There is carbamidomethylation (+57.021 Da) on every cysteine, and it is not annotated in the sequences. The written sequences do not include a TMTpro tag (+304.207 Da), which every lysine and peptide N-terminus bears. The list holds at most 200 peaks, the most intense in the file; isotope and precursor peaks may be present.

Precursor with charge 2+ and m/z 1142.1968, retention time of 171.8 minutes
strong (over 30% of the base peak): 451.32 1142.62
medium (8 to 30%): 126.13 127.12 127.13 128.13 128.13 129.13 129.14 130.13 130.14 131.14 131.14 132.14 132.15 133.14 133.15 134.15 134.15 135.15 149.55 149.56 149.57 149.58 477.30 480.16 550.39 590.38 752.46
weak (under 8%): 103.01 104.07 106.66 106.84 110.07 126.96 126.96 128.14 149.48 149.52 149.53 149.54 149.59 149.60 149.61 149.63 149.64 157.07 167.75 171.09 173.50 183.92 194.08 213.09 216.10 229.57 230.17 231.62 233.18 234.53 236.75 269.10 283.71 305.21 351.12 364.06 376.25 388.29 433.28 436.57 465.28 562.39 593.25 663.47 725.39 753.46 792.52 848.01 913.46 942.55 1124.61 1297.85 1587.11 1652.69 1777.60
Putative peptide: ATLPSPDKLPGFK
Confidence: near certain, 99%
Chemical formula: C88[13C]21H178N18[15N]6O27
Bonds covered: 6 of 12
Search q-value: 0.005
Protein match: Ubiquitin-like modifier-activating enzyme 1 (Uba1, Q02053)
Residues: 831-843
Taxon: Mus musculus
Explained peaks: reporter ion 126.13, reporter ion 127.12, reporter ion 127.13, reporter ion 128.13, reporter ion 128.13, reporter ion 128.14, reporter ion 129.13, reporter ion 129.14, reporter ion 130.13, reporter ion 130.14, reporter ion 131.14, reporter ion 131.14, reporter ion 132.14, reporter ion 132.15, reporter ion 133.14, reporter ion 133.15, reporter ion 134.15, reporter ion 134.15, reporter ion 135.15, cleaved tag 305.21, b_1 376.25, y_1 451.32, b_2 477.30, a_3 562.39, b_3 590.38, y_4 752.46, y_4 M+1 753.46, int. PSPDKL 942.55, y_6 1297.85

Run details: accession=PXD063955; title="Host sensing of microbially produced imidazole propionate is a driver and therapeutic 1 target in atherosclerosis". The sample is from Mus musculus. Enzyme used for proteolysis: trypsin. Acquisition details: instrument Orbitrap Fusion, fragmentation HCD.